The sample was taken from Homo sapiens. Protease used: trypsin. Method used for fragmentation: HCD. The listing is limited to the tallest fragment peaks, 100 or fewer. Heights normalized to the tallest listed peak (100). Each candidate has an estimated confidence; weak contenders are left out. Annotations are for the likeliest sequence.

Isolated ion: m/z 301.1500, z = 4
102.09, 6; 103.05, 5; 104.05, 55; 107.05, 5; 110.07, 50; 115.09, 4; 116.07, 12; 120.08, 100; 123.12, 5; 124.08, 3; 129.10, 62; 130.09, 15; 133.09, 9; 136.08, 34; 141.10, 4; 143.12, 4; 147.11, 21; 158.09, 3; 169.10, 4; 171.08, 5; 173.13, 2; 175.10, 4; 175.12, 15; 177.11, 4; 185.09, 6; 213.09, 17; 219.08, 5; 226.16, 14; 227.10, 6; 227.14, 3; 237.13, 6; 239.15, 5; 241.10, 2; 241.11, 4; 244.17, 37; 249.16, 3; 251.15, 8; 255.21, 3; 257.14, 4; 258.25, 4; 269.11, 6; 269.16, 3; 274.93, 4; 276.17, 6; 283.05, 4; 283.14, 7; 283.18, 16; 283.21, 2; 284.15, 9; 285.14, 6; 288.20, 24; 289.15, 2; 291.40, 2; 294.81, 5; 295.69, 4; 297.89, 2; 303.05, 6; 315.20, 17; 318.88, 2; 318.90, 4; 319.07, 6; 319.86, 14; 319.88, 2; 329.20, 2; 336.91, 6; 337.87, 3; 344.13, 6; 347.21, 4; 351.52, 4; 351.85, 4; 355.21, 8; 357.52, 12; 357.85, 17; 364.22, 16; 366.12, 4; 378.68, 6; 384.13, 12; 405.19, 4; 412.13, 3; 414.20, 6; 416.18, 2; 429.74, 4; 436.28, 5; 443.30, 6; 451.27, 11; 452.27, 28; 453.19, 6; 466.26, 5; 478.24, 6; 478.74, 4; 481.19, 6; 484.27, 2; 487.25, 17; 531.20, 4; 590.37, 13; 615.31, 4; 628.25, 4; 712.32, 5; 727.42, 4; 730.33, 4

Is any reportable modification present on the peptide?
No, none to report.

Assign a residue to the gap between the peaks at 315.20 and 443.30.
The step is 128.10; lysine (K) has residue mass 128.09 and matches it.

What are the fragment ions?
{"147.11": "y(1) +K", "244.17": "y(2) +P", "315.20": "y(3) +A", "443.30": "y(4) +K", "590.37": "y(5) +F", "295.69": "y(5)(2+)", "727.42": "y(6) +H", "364.22": "y(6)(2+)", "429.74": "y(7)(2+) +M", "487.25": "y(8)(2+) +D", "357.52": "y(9)(3+) +P", "344.13": "b(3) +MPD", "129.10": "y(1)-18", "130.09": "y(1)-17", "226.16": "y(2)-18", "227.14": "y(2)-17", "478.24": "y(8)-18(2+)", "478.74": "y(8)-17(2+)", "141.10": "int AP-28", "169.10": "int AP", "185.09": "int PD-28", "213.09": "int PD", "241.11": "int MH-28", "257.14": "int HF-28", "269.11": "int MH", "276.17": "int FK", "285.14": "int HF", "347.21": "int FKA", "384.13": "int DMH", "416.18": "int MHF", "481.19": "int PDMH", "484.27": "int HFKA", "531.20": "int DMHF", "628.25": "int PDMHF", "104.05": "immonium M", "110.07": "immonium H", "120.08": "immonium F"}

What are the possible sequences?
MPDMHFKAPK (confidence 0.90)

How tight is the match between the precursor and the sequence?
The calculated value is m/z 301.1519, and the resulting error is -6.2 ppm.

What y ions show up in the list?
y1, y2, y3, y4, y5, y6, y7, y8 and y9.